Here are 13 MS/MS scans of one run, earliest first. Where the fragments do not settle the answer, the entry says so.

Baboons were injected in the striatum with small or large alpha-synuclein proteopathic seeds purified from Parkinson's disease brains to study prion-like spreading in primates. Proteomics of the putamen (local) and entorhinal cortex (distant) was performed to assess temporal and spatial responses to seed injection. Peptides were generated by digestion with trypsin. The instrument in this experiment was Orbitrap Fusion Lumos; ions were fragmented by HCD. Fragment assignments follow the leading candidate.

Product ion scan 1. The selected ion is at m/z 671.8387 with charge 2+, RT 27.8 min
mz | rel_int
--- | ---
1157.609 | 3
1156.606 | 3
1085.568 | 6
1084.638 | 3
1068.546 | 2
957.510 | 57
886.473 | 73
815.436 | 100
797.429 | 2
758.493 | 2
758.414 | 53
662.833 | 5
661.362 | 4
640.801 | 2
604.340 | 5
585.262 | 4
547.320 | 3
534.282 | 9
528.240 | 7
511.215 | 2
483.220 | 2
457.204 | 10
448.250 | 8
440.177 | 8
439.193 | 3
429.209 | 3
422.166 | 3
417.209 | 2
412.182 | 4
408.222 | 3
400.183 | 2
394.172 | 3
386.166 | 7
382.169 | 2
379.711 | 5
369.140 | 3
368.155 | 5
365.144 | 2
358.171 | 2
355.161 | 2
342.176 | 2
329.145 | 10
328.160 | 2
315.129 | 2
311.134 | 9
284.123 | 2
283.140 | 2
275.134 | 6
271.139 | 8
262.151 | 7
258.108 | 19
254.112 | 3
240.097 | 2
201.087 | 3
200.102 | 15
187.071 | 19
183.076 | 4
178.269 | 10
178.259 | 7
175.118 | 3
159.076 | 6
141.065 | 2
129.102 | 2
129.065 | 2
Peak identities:
* 815.436 = y9
* 886.473 = y10
* 957.510 = y11
* 758.414 = y8
* 187.071 = b2
* 258.108 = b3
* 200.102 = internal AQ
* 329.145 = internal EAQ
* 457.204 = b5
* 534.282 = y12-H2O^2
* 311.134 = internal EAQ-H2O
* 448.250 = y4
* 271.139 = internal AQA
* 440.177 = b5-NH3
* 386.166 = b4
* 528.240 = b6
* 262.151 = y2
* 1085.568 = y12
* 159.076 = a2
* 604.340 = y6
* 379.711 = y8^2
* 662.833 = prec-H2O^2
* 368.155 = b4-H2O
* 585.262 = b7
* 661.362 = y7
* 183.076 = internal EA-H2O
* 408.222 = y9^2
* 175.118 = y1
* 547.320 = y5
* 369.140 = b4-NH3
* 201.087 = internal EA
* 439.193 = b5-H2O
* 429.209 = a5
* 1157.609 = y13 isotope
* 1156.606 = y13
* 797.429 = y9-H2O
* 283.140 = internal AGPG
* 358.171 = a4
* 342.176 = internal AQAA
* 511.215 = b6-NH3
* 400.183 = internal EAQA
* 1068.546 = y12-NH3
* 328.160 = internal QAAG
* 240.097 = b3-H2O
* 129.065 = internal AG
Peptide call: GEAQAAGPGGVSVSR, 0.99
Theoretical neutral mass: 1341.6637 Da | Error: -0.6 ppm | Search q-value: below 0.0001

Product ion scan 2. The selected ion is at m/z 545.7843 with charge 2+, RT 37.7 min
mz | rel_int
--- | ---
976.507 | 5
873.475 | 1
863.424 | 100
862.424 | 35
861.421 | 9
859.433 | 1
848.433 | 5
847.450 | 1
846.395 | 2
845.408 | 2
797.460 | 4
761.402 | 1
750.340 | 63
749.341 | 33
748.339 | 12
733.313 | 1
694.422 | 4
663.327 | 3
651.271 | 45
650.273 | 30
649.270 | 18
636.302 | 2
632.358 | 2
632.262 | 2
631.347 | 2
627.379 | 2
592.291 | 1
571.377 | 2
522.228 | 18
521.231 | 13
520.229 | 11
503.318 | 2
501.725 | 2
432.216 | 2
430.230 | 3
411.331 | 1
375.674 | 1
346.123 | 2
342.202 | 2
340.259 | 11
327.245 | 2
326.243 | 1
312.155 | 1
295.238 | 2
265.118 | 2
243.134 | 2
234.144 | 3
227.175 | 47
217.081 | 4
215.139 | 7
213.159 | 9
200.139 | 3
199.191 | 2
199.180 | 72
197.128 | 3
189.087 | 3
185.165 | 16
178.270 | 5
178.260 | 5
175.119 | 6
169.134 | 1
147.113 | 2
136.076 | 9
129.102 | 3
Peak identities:
* 215.139 = a2
* 848.433 = y8
* 234.144 = y2
* 129.102 = y1-H2O
* 632.358 = y6
* 147.113 = y1
* 243.134 = b2
* 503.318 = y5
* 312.155 = b3-H2O
* 761.402 = y7
Peptide call: ELSEELGVSK, 0.90
Theoretical neutral mass: 1089.5554 Da | Error: -1.2 ppm | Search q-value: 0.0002
Further peaks fit a co-eluting peptide: LIIVEGC[Carbamidomethyl]QR, 2+, precursor 544.30. Ions: y1 175.119, b2 227.175, b3 340.259, y4 520.229, y5 649.270, y6 748.339, y7 861.421

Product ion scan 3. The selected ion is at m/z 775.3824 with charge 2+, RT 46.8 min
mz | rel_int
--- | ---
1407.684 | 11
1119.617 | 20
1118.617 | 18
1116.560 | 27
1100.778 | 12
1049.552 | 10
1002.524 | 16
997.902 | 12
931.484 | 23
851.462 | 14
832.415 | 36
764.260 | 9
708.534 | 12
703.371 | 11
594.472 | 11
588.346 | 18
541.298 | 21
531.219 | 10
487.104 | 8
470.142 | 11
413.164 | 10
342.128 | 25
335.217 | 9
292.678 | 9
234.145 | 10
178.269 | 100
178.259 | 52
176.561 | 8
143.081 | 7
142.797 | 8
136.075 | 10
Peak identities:
* 832.415 = y7
* 1116.560 = y10
* 931.484 = y8
* 588.346 = y5
* 1002.524 = y9
* 1407.684 = y13
* 703.371 = y6
* 531.219 = b6-NH3
* 143.081 = b2
Peptide call: AASGFNAVEDAQTLR, 0.99
Theoretical neutral mass: 1548.7532 Da | Error: -1.9 ppm | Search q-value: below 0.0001

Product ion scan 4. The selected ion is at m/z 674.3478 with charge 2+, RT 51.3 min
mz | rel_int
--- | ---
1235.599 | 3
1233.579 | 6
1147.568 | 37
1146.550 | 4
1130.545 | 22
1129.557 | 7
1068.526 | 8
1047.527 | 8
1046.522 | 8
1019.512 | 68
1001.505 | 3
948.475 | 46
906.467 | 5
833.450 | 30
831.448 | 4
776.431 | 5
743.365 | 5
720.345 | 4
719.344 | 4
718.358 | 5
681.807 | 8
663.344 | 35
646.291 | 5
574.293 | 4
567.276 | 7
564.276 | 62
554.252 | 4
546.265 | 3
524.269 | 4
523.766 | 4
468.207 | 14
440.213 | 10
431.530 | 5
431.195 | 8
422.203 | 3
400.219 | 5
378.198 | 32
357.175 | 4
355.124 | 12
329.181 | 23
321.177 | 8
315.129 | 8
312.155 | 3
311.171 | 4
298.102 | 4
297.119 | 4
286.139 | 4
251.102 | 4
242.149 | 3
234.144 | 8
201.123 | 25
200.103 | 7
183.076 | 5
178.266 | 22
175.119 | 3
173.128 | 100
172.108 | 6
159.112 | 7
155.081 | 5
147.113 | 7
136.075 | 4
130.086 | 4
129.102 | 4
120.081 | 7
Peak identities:
* 173.128 = a2
* 1019.512 = y10
* 564.276 = y5
* 948.475 = y9
* 1147.568 = y11
* 663.344 = y6
* 378.198 = y4
* 833.450 = y8
* 201.123 = b2
* 329.181 = b3
* 1130.545 = y11-NH3
* 315.129 = internal QAD
* 321.177 = y3
* 234.144 = y2
* 147.113 = y1
* 1129.557 = y11-H2O
* 200.103 = internal QA
* 172.108 = internal QA-CO
* 776.431 = y7
* 400.219 = b4
* 130.086 = y1-NH3
* 311.171 = b3-H2O
* 129.102 = y1-H2O
* 574.293 = y11^2
* 357.175 = internal ADGL
* 286.139 = internal DGL
* 554.252 = b6-H2O
* 312.155 = b3-NH3
* 242.149 = internal IQ
* 1001.505 = y10-H2O
* 546.265 = y5-H2O
Peptide call: SIQADGLVWGSSK, 0.99
Theoretical neutral mass: 1346.6830 Da | Error: -1.5 ppm | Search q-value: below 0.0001

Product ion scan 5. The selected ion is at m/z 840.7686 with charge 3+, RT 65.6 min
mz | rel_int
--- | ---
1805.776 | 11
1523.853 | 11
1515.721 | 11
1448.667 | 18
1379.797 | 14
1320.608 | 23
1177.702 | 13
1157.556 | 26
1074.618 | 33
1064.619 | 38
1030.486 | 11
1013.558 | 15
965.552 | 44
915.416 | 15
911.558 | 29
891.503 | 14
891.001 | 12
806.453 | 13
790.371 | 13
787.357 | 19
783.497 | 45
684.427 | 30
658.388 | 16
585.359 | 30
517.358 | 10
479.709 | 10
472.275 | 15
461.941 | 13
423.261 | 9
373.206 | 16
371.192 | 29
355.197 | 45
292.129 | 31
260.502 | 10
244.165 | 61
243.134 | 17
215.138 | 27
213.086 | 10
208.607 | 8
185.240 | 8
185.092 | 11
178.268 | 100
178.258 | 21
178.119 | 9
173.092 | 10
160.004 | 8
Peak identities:
* 965.552 = y9
* 1064.619 = y10
* 658.388 = y6
* 1379.797 = y13
* 891.503 = y8-NH3
* 1177.702 = y11
* 891.001 = y18^2
* 1523.853 = y15
* 173.092 = a2
Peptide call: AETTSSYVASGSTTIVGLHIADALR, 0.90
Theoretical neutral mass: 2519.2867 Da | Error: -1.1 ppm | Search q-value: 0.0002

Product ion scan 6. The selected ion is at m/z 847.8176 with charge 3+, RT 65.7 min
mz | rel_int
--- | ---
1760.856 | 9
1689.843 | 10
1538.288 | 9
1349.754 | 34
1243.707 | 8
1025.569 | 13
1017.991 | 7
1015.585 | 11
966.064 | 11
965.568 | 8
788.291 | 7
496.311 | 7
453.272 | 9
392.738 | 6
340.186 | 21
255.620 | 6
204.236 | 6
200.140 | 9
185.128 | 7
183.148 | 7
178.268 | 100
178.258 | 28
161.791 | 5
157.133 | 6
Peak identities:
* 1349.754 = y12
* 1025.569 = y9
* 966.064 = y17^2 isotope
* 965.568 = y17^2
* 185.128 = b2
* 157.133 = a2
Peptide call: IAAQEVPIEIKPINPSPLSQLQR, 0.60

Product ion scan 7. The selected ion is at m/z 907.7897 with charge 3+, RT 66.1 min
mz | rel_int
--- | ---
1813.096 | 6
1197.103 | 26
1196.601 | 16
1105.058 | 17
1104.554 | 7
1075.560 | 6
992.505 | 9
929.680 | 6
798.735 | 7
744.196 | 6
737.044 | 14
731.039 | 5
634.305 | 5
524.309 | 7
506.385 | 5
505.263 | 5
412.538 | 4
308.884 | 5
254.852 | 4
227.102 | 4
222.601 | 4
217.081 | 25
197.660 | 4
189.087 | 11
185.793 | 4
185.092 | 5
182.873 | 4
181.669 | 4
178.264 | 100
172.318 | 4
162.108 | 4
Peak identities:
* 1197.103 = y22^2 isotope
* 217.081 = b2
* 1105.058 = y20^2 isotope
* 1196.601 = y22^2
* 189.087 = a2
* 1104.554 = y20^2
* 1075.560 = y10
* 634.305 = y6
* 505.263 = y5
Peptide call: SEIPSPQSQLLEHAETNLLESEAAK, 0.90
Theoretical neutral mass: 2720.3505 Da | Error: -1.2 ppm | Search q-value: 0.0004

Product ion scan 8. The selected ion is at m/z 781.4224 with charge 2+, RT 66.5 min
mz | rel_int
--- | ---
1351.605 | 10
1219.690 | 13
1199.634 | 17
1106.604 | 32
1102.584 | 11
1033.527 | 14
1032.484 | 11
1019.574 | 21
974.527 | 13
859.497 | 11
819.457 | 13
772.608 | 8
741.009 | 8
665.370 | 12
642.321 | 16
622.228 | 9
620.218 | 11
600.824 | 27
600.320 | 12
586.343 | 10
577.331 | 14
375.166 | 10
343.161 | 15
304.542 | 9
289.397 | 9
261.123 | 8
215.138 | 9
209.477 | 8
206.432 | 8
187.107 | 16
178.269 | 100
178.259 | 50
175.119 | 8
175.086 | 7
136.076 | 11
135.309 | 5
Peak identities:
* 1106.604 = y10
* 1019.574 = y9
* 187.107 = a2
* 343.161 = b3
* 577.331 = y5
* 819.457 = y7
* 1219.690 = y11
* 665.370 = y12-H2O^2
* 175.119 = y1
Peptide call: DVQLSTVELSITTR, 0.90
Theoretical neutral mass: 1560.8359 Da | Error: -3.6 ppm | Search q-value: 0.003

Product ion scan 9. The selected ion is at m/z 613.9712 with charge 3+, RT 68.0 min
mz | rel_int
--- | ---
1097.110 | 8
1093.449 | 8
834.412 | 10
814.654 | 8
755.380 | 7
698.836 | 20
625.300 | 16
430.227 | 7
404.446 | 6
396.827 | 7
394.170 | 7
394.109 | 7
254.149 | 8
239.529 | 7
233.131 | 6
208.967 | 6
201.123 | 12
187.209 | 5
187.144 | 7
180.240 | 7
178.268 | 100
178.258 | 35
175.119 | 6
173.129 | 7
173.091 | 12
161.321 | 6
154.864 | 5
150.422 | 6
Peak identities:
* 698.836 = y12^2
* 625.300 = y11^2
* 173.091 = b2
* 834.412 = b9
* 755.380 = y13^2
* 430.227 = y7^2
* 175.119 = y1
Peptide call: TAGTLFGEGFHAFLTDR, 0.90
Theoretical neutral mass: 1838.8951 Da | Error: -1.8 ppm | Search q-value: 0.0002

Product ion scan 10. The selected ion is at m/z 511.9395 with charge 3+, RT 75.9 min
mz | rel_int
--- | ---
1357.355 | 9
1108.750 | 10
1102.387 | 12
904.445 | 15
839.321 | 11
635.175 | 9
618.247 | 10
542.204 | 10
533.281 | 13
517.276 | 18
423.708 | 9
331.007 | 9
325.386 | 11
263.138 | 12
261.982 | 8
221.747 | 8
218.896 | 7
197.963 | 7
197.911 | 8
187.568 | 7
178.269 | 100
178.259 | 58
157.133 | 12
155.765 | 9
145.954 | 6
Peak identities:
* 517.276 = b5
* 904.445 = y7
* 533.281 = y4
* 157.133 = a2
* 263.138 = y2
Peptide call: LAGQFLEELRNPF, 0.90
Theoretical neutral mass: 1532.7987 Da | Error: -1.3 ppm | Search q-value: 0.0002

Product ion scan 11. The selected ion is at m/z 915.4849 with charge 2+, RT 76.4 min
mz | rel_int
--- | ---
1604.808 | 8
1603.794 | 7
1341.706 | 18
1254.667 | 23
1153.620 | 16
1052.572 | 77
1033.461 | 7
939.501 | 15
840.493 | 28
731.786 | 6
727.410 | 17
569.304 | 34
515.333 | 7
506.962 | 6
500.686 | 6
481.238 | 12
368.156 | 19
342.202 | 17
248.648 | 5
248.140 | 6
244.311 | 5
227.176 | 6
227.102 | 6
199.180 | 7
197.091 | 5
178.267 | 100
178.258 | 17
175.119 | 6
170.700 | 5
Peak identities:
* 1052.572 = y9
* 840.493 = y7
* 1254.667 = y11
* 1341.706 = y12
* 342.202 = b3
* 727.410 = y6
* 1153.620 = y10
* 1604.808 = y14 isotope
* 199.180 = a2
* 515.333 = y4
* 1603.794 = y14
* 175.119 = y1
* 227.176 = b2
Peptide call: ILDFSTTPDLPDQVLR, 0.99
Theoretical neutral mass: 1828.9571 Da | Error: -1.0 ppm | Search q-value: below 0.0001

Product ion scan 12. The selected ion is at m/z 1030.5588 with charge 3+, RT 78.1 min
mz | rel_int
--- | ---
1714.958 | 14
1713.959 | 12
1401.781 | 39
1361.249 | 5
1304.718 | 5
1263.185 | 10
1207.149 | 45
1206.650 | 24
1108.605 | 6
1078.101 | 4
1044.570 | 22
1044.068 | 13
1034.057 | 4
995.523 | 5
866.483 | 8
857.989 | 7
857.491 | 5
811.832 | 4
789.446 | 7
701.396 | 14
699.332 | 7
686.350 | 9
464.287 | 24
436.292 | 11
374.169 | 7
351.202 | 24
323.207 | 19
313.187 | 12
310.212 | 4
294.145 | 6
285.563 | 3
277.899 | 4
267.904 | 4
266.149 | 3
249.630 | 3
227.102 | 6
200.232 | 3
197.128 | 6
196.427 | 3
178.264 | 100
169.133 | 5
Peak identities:
* 1207.149 = y22^2 isotope
* 1401.781 = y13
* 351.202 = internal PGPV
* 1206.650 = y22^2
* 464.287 = internal PGPVI
* 1044.570 = y19^2 isotope
* 323.207 = internal KPP
* 701.396 = y13^2
* 1714.958 = y16 isotope
* 1044.068 = y19^2
* 313.187 = internal PSK
* 1713.959 = y16
* 1263.185 = y23^2
* 686.350 = internal PFEPSK
* 866.483 = y8
* 699.332 = internal PEVPFE
* 374.169 = internal PFE
* 857.989 = y16^2 isotope
* 1108.605 = y10
* 294.145 = b3-H2O
* 1304.718 = y12
* 857.491 = y16^2
* 995.523 = y9
* 1361.249 = y25^2
* 310.212 = internal PVI
Peptide call: [Acetyl]-ATPGPVIPEVPFEPSKPPVIEGLSPTVHR, 0.90
Theoretical neutral mass: 3088.6597 Da | Error: -1.7 ppm | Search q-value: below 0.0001

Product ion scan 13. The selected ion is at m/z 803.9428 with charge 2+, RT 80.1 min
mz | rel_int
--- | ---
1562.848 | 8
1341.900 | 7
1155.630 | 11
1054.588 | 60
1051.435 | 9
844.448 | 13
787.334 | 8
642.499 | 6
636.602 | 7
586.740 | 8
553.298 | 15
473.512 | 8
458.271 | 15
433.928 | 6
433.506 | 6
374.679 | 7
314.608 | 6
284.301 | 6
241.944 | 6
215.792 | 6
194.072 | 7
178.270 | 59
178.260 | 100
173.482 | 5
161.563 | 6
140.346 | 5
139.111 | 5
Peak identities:
* 1054.588 = y10
* 553.298 = b5
* 458.271 = y4
* 844.448 = y8
* 1155.630 = y11
Peptide call: [Gln->pyro-Glu]-QVIQTPLADSLPVSR, 0.90
Theoretical neutral mass: 1605.8726 Da | Error: -1.0 ppm | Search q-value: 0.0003